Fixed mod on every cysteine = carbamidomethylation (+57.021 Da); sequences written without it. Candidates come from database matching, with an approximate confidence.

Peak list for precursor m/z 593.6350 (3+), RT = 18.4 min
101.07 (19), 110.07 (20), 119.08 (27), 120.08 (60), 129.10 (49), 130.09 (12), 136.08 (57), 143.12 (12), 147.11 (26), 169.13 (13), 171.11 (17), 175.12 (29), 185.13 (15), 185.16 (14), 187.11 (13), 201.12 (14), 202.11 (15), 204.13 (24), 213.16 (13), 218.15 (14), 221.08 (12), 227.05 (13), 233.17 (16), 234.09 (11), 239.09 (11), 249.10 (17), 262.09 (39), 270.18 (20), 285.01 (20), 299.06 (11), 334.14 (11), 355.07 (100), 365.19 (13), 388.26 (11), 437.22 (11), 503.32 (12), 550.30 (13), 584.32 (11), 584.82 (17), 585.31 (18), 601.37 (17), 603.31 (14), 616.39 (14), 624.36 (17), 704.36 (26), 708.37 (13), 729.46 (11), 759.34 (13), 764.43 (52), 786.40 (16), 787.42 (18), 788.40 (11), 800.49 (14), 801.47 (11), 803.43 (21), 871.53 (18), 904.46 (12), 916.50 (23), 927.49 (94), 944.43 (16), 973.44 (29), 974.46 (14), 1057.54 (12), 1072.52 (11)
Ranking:
- HADLLAQDGAYAQLHR | 0.90
Molecular formula: C77H119N25O24 | Mass error: -1.6 ppm | Matched intensity: 15% | Bonds covered: 5 of 15 | From protein: ATP-dependent lipid A-core flippase (msbA, Q9KQW9) | Position in protein: 562-577 | Organism: Vibrio cholerae | Precursor neutral mass: 1777.883 Da | Order taken from the database: H1-L4, A6-A10, A12-H15
Fragment ions: 101.07 = imm Q, 110.07 = imm H, 136.08 = imm Y, 175.12 = y1, 437.22 = b4, 550.30 = b5, 624.36 = y5, 787.42 = y6, 974.46 = b10-H2O

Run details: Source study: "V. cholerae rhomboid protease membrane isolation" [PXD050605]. In terms of species, the sample is from Vibrio cholerae O1 biovar El Tor str. N16961. Membrane fractions of Vibrio cholerae wild type, a glpG deletion mutant and an rssP insertion mutant were compared by label-free proteomics. The aim was to find proteins that need the rhomboid proteases GlpG or RssP for membrane localization. Conditions of this sample: strain: N16961; material: membrane fraction; fraction: gel band 10. Proteolysis: trypsin. MS/MS acquired on Orbitrap Fusion Lumos.